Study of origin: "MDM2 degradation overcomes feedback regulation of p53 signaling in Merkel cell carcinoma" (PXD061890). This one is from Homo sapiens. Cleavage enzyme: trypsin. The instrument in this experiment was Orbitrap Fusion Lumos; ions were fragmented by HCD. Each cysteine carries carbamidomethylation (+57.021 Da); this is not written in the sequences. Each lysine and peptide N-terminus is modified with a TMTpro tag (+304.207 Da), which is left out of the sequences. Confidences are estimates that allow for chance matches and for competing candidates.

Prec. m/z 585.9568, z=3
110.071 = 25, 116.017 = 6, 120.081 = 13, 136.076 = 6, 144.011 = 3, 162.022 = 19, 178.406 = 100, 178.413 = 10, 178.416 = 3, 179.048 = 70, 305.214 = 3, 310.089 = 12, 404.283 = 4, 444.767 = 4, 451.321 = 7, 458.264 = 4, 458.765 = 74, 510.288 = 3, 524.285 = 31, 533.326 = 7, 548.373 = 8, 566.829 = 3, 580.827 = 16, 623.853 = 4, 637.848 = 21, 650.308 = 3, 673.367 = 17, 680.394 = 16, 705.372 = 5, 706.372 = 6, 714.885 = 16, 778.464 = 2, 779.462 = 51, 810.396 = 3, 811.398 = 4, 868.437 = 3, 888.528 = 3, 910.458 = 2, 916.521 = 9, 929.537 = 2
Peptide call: VEFVHMLNATMC
P(correct): 99%
Modifications: only the fixed ones
Mass error: +0.4 ppm
Precursor neutral mass: 1754.849 Da
Peak labels: 110.071 = immonium H, 120.081 = immonium F, 179.048 = y1, 305.214 = cleaved tag, 310.089 = y2, 404.283 = b1, 458.765 = b5^2, 524.285 = b6^2, 533.326 = b2, 580.827 = b7^2, 637.848 = b8^2, 673.367 = b9^2, 680.394 = b3, 714.885 = b10-H2O^2, 779.462 = b4, 888.528 = a5, 916.521 = b5